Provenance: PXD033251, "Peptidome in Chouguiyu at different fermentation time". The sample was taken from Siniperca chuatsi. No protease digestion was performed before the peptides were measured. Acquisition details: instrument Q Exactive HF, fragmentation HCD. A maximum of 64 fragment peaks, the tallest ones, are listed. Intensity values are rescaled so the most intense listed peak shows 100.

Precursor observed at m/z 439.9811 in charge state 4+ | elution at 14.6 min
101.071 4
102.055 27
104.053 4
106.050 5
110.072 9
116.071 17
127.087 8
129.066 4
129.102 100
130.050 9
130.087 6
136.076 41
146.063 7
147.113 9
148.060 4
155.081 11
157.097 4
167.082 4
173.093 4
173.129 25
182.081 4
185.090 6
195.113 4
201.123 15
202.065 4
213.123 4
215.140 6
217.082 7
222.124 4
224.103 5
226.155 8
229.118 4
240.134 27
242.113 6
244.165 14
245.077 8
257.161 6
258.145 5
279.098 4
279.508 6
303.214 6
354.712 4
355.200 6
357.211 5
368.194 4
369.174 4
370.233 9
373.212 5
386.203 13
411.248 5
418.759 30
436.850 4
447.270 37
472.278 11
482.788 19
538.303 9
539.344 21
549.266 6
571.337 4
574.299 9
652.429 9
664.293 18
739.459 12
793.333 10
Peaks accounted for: y1 +K 147.113, y2 +R 303.214, y4 +VH 539.344, y5 +I 652.429, y6 +S 739.459, y6^2 370.233, y7^2 +P 418.759, y7^3 279.508, y8^2 +G 447.270, y9^2 +A 482.788, b2 +KQ 257.161, b3 +E 386.203, b4 +Y 549.266, b5 +D 664.293, b6 +E 793.333, y1-18 129.102, y1-17 130.087, y10-18^2 538.303, b2-17 240.134, b3-18 368.194, b3-17 369.174, b3-17^2 185.090, int GP-28 127.087, int AG 129.066, int GP 155.081, int SI-28 173.129, int SI 201.123, int DE-28 217.082, int GPS-18 224.103, int GPS 242.113, int DE 245.077, int YD 279.098, int GPSI 355.200, imm. Q 101.071, imm. E 102.055, imm. H 110.072, imm. Y 136.076
Likeliest peptide: KQEYDEAGPSIVHRK
Confidence in the match: confident
Mods: none | Calculated monoisotopic mass: 1755.8904 Da | Bond coverage: 12 of 14 | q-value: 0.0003 | Protein: Skeletal muscle alpha-actin (Q6TKP3) | Protein positions: 361-375 | Residues whose order the peaks leave open: K1-Q2, V12-H13